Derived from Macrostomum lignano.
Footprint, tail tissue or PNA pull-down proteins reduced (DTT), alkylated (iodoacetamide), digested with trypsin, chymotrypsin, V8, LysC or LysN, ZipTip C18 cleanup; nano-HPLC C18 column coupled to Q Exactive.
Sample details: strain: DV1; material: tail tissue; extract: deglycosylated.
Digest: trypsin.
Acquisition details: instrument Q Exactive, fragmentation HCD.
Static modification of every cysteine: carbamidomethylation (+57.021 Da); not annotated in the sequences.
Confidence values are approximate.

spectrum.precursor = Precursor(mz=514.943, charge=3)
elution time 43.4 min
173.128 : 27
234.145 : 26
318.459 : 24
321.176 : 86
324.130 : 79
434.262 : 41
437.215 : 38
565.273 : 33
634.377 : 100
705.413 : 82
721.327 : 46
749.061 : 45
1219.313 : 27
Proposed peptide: DAHLQSSVASLLSSK
Confidence in the match: 99%
Modified residues: none
Backbone bonds with an ion: 8 of 14
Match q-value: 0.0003
Neutral mass: 1541.807 Da
Peaks accounted for: 234.145 (y2) | 321.176 (y3) | 324.130 (b3) | 434.262 (y4) | 437.215 (b4) | 565.273 (b5) | 634.377 (y6) | 705.413 (y7) | 721.327 (b7-H2O)